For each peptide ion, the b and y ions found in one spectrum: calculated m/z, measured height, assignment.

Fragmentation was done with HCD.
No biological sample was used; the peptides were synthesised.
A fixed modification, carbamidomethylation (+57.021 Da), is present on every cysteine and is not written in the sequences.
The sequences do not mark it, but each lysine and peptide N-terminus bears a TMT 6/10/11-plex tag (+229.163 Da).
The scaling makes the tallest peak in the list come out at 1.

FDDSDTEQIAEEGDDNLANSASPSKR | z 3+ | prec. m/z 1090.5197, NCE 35
1167.500, 1.00 (b8)
809.352, 0.88 (b5)
607.292, 0.76 (b3)
1039.442, 0.62 (b7)
687.389, 0.61 (y11++)
1146.643, 0.49 (y9)
1280.584, 0.44 (b9)
1075.606, 0.41 (y8)
492.266, 0.39 (b2)
910.399, 0.37 (b6)
716.462, 0.35 (y4)
744.902, 0.35 (y12++)
961.563, 0.28 (y7)
175.119, 0.26 (y1)
803.494, 0.25 (y5)
1351.621, 0.24 (b10)
1373.770, 0.21 (y11)
358.734, 0.18 (y4++)
874.531, 0.18 (y6)
830.926, 0.17 (y14++)
1480.664, 0.17 (b11)
573.825, 0.16 (y9++)
1660.845, 0.16 (y14)
377.239, 0.15 (b1)
995.487, 0.15 (y17++)
694.325, 0.14 (b4)
895.448, 0.13 (y15++)
1488.797, 0.13 (y12)
538.307, 0.12 (y8++)
630.367, 0.12 (y10++)
1259.727, 0.12 (y10)
481.285, 0.11 (y7++)
1989.968, 0.11 (y17)
402.250, 0.10 (y5++)
1609.707, 0.10 (b12)
1231.104, 0.09 (y21++)
1548.220, 0.09 (b25++)
1789.888, 0.09 (y15)
437.769, 0.07 (y6++)
1918.930, 0.07 (y16)
959.969, 0.06 (y16++)
1781.755, 0.06 (b14)
1896.782, 0.06 (b15)
1052.029, 0.05 (y18++)
1332.133, 0.05 (y23++)
1603.824, 0.05 (y13)
1116.059, 0.04 (y19++)
532.377, 0.03 (y2)
619.409, 0.03 (y3)
802.416, 0.03 (y13++)
1180.580, 0.02 (y20++)
1288.617, 0.02 (y22++)
1447.160, 0.02 (y25++)
1666.728, 0.02 (b13)
266.692, 0.01 (y2++)

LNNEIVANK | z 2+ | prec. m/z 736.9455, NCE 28
343.254, 1.00 (b1)
561.356, 0.83 (y3)
660.424, 0.81 (y4)
700.383, 0.76 (b4)
813.467, 0.58 (b5)
376.276, 0.56 (y1)
490.319, 0.55 (y2)
773.508, 0.55 (y5)
912.535, 0.46 (b6)
1130.637, 0.39 (y8)
457.297, 0.37 (b2)
983.572, 0.24 (b7)
571.340, 0.23 (b3)
1016.594, 0.16 (y7)
902.551, 0.15 (y6)
1097.615, 0.13 (b8)

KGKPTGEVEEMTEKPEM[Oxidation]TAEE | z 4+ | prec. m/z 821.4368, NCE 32
821.143, 1.00 (b14+++)
581.680, 0.16 (b10+++)
625.360, 0.11 (b11+++)
872.016, 0.10 (b10++)
896.508, 0.10 (b16+++)
1002.881, 0.09 (b19+++)
945.520, 0.07 (b17+++)
659.043, 0.06 (b12+++)
807.495, 0.05 (b9++)
937.537, 0.05 (b11++)
979.202, 0.05 (b18+++)
148.060, 0.04 (y1)
702.057, 0.04 (b13+++)
1052.582, 0.04 (b13++)
277.103, 0.03 (y2)
538.666, 0.03 (b9+++)
693.440, 0.03 (b7++)
742.974, 0.03 (b8++)
495.652, 0.02 (b8+++)
853.494, 0.01 (b15+++)
1045.896, 0.01 (b20+++)
1179.576, 0.01 (y8)
1308.619, 0.01 (y9)